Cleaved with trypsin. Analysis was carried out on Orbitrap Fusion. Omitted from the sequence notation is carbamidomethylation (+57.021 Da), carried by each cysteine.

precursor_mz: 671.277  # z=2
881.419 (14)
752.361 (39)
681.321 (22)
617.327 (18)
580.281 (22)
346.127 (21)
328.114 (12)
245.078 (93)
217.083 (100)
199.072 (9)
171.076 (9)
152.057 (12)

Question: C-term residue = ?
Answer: Lysine, i.e. K.

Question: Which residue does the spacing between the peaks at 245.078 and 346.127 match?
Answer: The two peaks differ by 101.049; this matches threonine (T), residue mass 101.048.

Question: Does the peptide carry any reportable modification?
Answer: Yes. The peptide carries the following: oxidation on M9.

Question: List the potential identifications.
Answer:
1. DETDEATGM(+15.99)TQK (confident)

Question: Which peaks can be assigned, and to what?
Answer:
a(2): 217.083
b(2): 245.078
b(3)-H2O: 328.114
b(3): 346.127
y(5): 580.281
y(6)-CH4SO: 617.327
y(6): 681.321
y(7): 752.361
y(8): 881.419

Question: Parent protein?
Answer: DNA-directed RNA polymerase subunit beta' (rpoC, Q5LMQ6, Ruegeria pomeroyi), residues 1044 to 1055.

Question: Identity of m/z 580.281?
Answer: The identity of the m/z 580.281 peak is y(5): the last 5 residues (GMTQK), charge 1+.

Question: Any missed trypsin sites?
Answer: Zero.